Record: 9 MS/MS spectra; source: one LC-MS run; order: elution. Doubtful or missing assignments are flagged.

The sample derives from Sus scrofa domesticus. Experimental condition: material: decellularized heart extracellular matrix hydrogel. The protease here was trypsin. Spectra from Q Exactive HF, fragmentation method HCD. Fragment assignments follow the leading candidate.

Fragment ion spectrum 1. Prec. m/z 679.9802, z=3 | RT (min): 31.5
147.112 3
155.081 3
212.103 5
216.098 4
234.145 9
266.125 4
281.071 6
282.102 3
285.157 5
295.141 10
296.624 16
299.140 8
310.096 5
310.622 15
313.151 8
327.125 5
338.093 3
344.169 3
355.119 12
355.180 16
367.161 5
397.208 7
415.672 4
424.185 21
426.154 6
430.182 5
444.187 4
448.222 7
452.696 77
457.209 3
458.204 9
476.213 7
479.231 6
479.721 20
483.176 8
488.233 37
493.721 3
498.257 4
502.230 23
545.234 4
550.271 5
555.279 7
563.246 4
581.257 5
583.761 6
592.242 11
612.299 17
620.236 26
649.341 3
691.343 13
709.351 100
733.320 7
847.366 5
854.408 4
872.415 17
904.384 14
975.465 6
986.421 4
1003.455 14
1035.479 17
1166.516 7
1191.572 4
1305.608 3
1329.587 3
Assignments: 147.112: y1+ +K; 234.145: y2+ +S; 397.208: y3+ +Y; 498.257: y4+ +T; 555.279: y5+ +G; 612.299: y6+ +G; 709.351: y7+ +P; 355.180: y7++; 872.415: y8+ +Y; 1035.479: y9+ +Y; 1191.572: y11+ +GV; 1305.608: y12+ +N; 355.119: b2+ +(cam)-C(cam)H; 426.154: b3+ +A; 483.176: b4+ +G; 620.236: b5+ +H; 310.622: b5++; 733.320: b6+ +L; 367.161: b6++; 847.366: b7+ +N; 424.185: b7++; 904.384: b8+ +G; 452.696: b8++; 1003.455: b9+ +V; 502.230: b9++; 1166.516: b10+ +Y; 583.761: b10++; 1329.587: b11+ +Y; 691.343: y7-H2O+; 854.408: y8-H2O+; 415.672: b7-NH3++; 444.187: b8-NH3++; 986.421: b9-NH3+; 493.721: b9-NH3++; 327.125: a2+; 592.242: a5+; 155.081: internal-PG; 212.103: internal-PGG; 216.098: internal-GGT; 266.125: internal-HAG; 285.157: internal-LNG; 313.151: internal-PGGT; 476.213: internal-PGGTY; 563.246: internal-PGGTYS
Leading candidate: (cam)-C(cam)HAGHLNGVYYPGGTYSK
ID confidence: 60%
Not ruled out: C(cam)H(cam)AGHLNGVYYPGGTYSK - 15%; other - 25%
These differ only in where the modification sits.

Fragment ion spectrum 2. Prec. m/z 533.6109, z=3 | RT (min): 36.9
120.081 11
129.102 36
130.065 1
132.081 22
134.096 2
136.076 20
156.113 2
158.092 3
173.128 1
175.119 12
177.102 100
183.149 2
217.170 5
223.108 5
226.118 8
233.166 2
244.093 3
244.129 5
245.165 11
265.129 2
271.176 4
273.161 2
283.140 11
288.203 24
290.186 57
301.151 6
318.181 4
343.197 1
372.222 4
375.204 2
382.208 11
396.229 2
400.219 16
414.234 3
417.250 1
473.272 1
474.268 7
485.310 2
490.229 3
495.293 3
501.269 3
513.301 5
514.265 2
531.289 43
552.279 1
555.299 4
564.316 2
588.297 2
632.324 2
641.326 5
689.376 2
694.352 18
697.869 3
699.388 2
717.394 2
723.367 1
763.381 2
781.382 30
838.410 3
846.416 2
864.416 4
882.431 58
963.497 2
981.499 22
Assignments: 175.119: y1+ +R; 288.203: y2+ +L; 417.250: y3+ +E; 474.268: y4+ +G; 531.289: y5+ +G; 694.352: y6+ +Y; 781.382: y7+ +S; 882.431: y8+ +T; 981.499: y9+ +V; 555.299: y10++ +K; 641.326: y12++ +GD; 697.869: y13++ +L; 318.181: b2+ +(cam)-FL; 375.204: b3+ +G; 490.229: b4+ +D; 717.394: b6+ +KV; 158.092: y1-NH3+; 271.176: y2-NH3+; 400.219: y3-NH3+; 514.265: y5-NH3+; 763.381: y7-H2O+; 864.416: y8-H2O+; 963.497: y9-H2O+; 632.324: y12-H2O++; 301.151: b5-NH3++; 699.388: b6-H2O+; 177.102: a1+; 290.186: a2+; 244.093: internal-GGE; 244.129: internal-DK; 343.197: internal-DKV; 414.234: internal-LGDK; 120.081: imm. F; 136.076: imm. Y
Leading candidate: (cam)-FLGDKVTSYGGELR
ID confidence: 90%
Not ruled out: nothing close
Modifications: carbamidomethylation on the N-terminus; Monoisotopic mass: 1597.8100 Da; Precursor mass error: +0.5 ppm; Intensity explained: 76%; Residues whose order the peaks leave open: none

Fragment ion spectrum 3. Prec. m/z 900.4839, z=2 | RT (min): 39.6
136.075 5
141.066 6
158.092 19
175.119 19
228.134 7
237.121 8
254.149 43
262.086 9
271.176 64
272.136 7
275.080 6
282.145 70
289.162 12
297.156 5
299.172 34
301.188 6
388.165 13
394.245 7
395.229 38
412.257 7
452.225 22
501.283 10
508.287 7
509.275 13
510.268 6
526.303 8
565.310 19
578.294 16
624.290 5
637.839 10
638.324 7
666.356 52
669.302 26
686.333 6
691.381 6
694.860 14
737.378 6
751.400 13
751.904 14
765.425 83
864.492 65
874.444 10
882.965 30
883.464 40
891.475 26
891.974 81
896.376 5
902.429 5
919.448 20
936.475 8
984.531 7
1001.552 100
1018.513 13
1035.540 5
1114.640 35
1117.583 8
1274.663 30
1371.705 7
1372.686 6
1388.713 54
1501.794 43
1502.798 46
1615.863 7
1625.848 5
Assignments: none made
Leading candidate: unidentified

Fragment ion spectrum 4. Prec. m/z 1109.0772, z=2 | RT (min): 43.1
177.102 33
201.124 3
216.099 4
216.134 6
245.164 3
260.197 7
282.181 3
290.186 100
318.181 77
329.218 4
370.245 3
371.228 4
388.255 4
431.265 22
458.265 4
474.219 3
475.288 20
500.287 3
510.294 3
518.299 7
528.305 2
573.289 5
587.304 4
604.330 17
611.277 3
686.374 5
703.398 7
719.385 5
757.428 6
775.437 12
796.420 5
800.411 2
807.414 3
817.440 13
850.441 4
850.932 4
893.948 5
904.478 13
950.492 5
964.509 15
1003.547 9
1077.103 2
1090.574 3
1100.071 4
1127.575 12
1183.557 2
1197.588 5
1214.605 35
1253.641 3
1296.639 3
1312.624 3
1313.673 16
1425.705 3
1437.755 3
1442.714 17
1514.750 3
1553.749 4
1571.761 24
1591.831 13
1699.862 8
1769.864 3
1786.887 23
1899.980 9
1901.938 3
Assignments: 260.197: y2+ +LK; 388.255: y3+ +Q; 475.288: y4+ +S; 604.330: y5+ +E; 703.398: y6+ +V; 817.440: y7+ +N; 964.509: y8+ +F; 1127.575: y9+ +Y; 1214.605: y10+ +S; 1313.673: y11+ +V; 1442.714: y12+ +E; 1571.761: y13+ +E; 1699.862: y14+ +K; 1786.887: y15+ +S; 893.948: y15++; 1899.980: y16+ +I; 950.492: y16++; 318.181: b2+ +(cam)-FL; 431.265: b3+ +I; 518.299: b4+ +S; 775.437: b6+ +KE; 904.478: b7+ +E; 1003.547: b8+ +V; 1090.574: b9+ +S; 1253.641: b10+ +Y; 1514.750: b12+ +FN; 807.414: b13++ +V; 370.245: y3-H2O+; 371.228: y3-NH3+; 458.265: y4-NH3+; 587.304: y5-NH3+; 686.374: y6-NH3+; 800.411: y7-NH3+; 1197.588: y10-NH3+; 1296.639: y11-NH3+; 1553.749: y13-H2O+; 1769.864: y15-NH3+; 500.287: b4-H2O+; 757.428: b6-H2O+; 177.102: a1+; 290.186: a2+; 1100.071: p-H2O++; 201.124: internal-IS; 216.099: internal-SQ; 216.134: internal-SK; 329.218: internal-ISK; 474.219: internal-SKEE
Leading candidate: (cam)-FLISKEEVSYFNVESQLK
ID confidence: 70%
Not ruled out: other - 30%

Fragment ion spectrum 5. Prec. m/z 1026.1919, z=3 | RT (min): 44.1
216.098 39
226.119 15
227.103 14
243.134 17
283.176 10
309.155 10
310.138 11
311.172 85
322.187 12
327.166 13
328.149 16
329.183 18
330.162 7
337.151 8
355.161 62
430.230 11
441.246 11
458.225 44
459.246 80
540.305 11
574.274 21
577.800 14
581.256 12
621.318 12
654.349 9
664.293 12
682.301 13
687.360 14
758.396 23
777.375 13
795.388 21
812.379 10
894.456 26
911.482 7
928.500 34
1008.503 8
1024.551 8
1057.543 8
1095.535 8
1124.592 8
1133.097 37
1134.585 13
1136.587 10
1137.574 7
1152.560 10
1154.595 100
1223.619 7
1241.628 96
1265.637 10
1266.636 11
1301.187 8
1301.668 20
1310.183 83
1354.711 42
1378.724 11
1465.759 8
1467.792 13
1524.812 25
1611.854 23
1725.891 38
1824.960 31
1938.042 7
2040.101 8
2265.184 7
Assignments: 322.187: y2+ +FR; 459.246: y3+ +H; 574.274: y4+ +D; 687.360: y5+ +I; 758.396: y6+ +A; 928.500: y8+ +GL; 1057.543: y9+ +E; 1154.595: y10+ +P; 577.800: y10++; 1241.628: y11+ +S; 621.318: y11++; 1354.711: y12+ +I; 1467.792: y13+ +L; 1524.812: y14+ +G; 1611.854: y15+ +S; 1725.891: y16+ +N; 1824.960: y17+ +V; 1938.042: y18+ +I; 2265.184: y21+ +PET; 1133.097: y21++; 1310.183: y25++; 216.098: b2+ +(cam)-AS; 329.183: b3+ +L; 458.225: b4+ +E; 812.379: b8+; 911.482: y8-NH3+; 1136.587: y10-H2O+; 1137.574: y10-NH3+; 1223.619: y11-H2O+; 1124.592: y21-NH3++; 1301.668: y25-NH3++; 1465.759: y28-H2O++; 311.172: b3-H2O+; 430.230: a4+; 226.119: internal-PGA; 227.103: internal-EP; 243.134: internal-LE; 310.138: internal-PET-H2O; 328.149: internal-PET; 355.161: internal-EPGA; 540.305: internal-PETIV; 581.256: internal-PGAEPE; 654.349: internal-PETIVN
Leading candidate: (cam)-ASLEPGAEPETIVNSGLISPEGLAIDHFR
ID confidence: 70%
Not ruled out: other - 30%

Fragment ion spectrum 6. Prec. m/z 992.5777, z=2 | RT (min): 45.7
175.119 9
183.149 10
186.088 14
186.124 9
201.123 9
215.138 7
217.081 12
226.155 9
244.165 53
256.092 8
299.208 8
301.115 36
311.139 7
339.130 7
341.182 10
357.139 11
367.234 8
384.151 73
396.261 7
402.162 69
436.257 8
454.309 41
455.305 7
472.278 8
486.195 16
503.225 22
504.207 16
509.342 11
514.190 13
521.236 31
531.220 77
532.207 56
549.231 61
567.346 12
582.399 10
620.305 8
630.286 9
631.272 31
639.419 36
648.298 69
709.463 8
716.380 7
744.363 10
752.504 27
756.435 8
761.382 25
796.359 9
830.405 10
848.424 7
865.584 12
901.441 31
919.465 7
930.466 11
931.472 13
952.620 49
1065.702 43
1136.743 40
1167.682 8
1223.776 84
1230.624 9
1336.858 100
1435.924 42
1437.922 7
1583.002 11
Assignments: 244.165: y2+ +PK; 454.309: y4+ +PL; 582.399: y5+ +K; 639.419: y6+ +G; 752.504: y7+ +L; 865.584: y8+ +I; 952.620: y9+ +S; 1065.702: y10+ +I; 1136.743: y11+ +A; 1223.776: y12+ +S; 1336.858: y13+ +L; 1435.924: y14+ +V; 1583.002: y15+ +F; 186.088: b2+ +(cam)-AG; 301.115: b3+ +D; 402.162: b4+ +T; 549.231: b5+ +F; 648.298: b6+ +V; 761.382: b7+ +L; 848.424: b8+ +S; 226.155: y2-H2O+; 709.463: y14-H2O++; 384.151: b4-H2O+; 531.220: b5-H2O+; 630.286: b6-H2O+; 830.405: b8-H2O+; 901.441: b9-H2O+; 521.236: a5+; 620.305: a6+; 186.124: internal-GK; 201.123: internal-LS; 217.081: internal-DT; 299.208: internal-LGK; 396.261: internal-LGKP
Leading candidate: (cam)-AGDTFVLSAISILGKPLPK
ID confidence: 70%
Not ruled out: other - 30%

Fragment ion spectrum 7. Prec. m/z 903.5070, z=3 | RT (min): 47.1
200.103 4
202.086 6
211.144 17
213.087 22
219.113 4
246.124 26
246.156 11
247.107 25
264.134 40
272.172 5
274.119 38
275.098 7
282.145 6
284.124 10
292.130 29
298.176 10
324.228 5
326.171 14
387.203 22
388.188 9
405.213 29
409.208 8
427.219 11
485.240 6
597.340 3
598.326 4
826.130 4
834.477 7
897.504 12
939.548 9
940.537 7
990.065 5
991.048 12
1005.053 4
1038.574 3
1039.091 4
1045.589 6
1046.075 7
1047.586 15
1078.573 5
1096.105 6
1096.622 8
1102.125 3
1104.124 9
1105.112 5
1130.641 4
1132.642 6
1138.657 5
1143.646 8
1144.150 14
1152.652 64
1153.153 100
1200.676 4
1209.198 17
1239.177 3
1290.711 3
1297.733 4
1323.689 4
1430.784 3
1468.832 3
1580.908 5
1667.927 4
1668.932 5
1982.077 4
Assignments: 246.156: y2+ +AR; 991.048: y18++; 1047.586: y19++ +I; 1104.124: y20++ +L; 1152.652: y21++ +P; 1209.198: y22++ +L; 292.130: b2+ +QY; 405.213: b3+ +L; 1038.574: y19-H2O++; 1143.646: y21-H2O++; 1200.676: y22-NH3++; 274.119: b2-H2O+; 387.203: b3-H2O+; 388.188: b3-NH3+; 485.240: b4-NH3+; 597.340: b5-H2O+; 598.326: b5-NH3+; 264.134: a2+; 897.504: p-H2O+++; 211.144: internal-LP; 213.087: internal-PD; 284.124: internal-PAD; 298.176: internal-ISP; 324.228: internal-LPL; 326.171: internal-LPD; 427.219: internal-PDIT; 1144.150: y21-H2O++ isotope; 1153.153: y21++ isotope
Leading candidate: QYLPLIKISPLPDITPADFKTQ(-nh3)AR
ID confidence: 30%
Not ruled out: other - 70%

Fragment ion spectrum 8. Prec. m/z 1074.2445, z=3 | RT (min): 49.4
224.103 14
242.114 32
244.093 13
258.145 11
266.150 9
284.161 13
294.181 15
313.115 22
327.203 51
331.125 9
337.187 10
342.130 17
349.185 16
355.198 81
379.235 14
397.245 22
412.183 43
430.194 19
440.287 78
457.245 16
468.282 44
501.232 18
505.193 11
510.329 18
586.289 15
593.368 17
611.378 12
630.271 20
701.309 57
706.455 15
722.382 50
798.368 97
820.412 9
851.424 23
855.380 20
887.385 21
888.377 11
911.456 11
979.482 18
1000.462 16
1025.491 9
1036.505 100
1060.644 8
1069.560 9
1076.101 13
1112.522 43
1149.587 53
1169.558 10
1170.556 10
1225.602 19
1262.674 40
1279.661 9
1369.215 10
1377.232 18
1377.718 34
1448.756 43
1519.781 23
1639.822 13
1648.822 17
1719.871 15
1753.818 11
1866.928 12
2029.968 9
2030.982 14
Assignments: 294.181: y2+ +FK; 457.245: y3+ +Y; 586.289: y4+ +E; 701.309: y5+ +D; 798.368: y6+ +P; 911.456: y7+ +I; 1025.491: y8+ +N; 1112.522: y9+ +S; 1225.602: y10+ +I; 1753.818: y14+; 1866.928: y15+ +L; 2029.968: y16+ +Y; 1377.232: y23++; 355.198: b4+; 468.282: b5+ +L; 337.187: b4-H2O+; 1060.644: b11-H2O+; 327.203: a4+; 440.287: a5+; 224.103: internal-PSG-H2O; 242.114: internal-PSG; 258.145: internal-SGL; 266.150: internal-PVS-H2O; 284.161: internal-PVS; 342.130: internal-PDE; 397.245: internal-LPVS; 505.193: internal-PDEY; 510.329: internal-PVSLL; 611.378: internal-PVSLLT; 2030.982: y16+ isotope
Leading candidate: LPSGLPVSLLTLYLDNNK(cam)ISNIPDEYFK
ID confidence: 50%
Not ruled out: LPSGLPVSLLTLYLD(cam)NNKISNIPDEYFK - 20%; other - 30%
These differ only in where the modification sits.

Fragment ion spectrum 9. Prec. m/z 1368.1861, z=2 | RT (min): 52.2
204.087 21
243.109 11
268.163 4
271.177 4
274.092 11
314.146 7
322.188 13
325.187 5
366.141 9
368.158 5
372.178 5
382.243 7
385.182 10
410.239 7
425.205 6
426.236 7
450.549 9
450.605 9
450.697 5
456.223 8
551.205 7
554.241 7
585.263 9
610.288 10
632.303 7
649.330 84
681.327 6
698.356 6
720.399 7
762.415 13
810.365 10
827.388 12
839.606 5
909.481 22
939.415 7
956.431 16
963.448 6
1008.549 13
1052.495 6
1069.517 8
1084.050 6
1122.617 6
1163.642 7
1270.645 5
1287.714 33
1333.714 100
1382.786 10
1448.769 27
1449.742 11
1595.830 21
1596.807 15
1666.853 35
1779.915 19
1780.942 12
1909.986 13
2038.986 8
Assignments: 322.188: y2+ +FR; 649.330: y5+ +PTE; 762.415: y6+ +I; 909.481: y7+ +F; 1008.549: y8+ +V; 1333.714: y11+ +PS(fo)L; 1595.830: y13+ +FD; 1666.853: y14+ +A; 1779.915: y15+ +I; 385.182: b4+; 456.223: b5+ +A; 585.263: b6+ +E; 698.356: b7+ +L; 827.388: b8+ +E; 956.431: b9+ +E; 1069.517: b10+ +I; 632.303: y5-NH3+; 368.158: b4-NH3+; 681.327: b7-NH3+; 810.365: b8-NH3+; 939.415: b9-NH3+; 1052.495: b10-NH3+; 243.109: internal-NQ; 314.146: internal-ANQ; 372.178: internal-ELE
Leading candidate: AANQAELEEIAFDPS(fo)LVFIPTEFR
ID confidence: 85%
Not ruled out: other - 15%
Modifications: formylation on S15; Monoisotopic mass: 2734.3490 Da; Precursor mass error: +3.2 ppm; Intensity explained: 60%; Residues whose order the peaks leave open: A1-Q4, F12-D13, P14-L16, P20-E22, F23-R24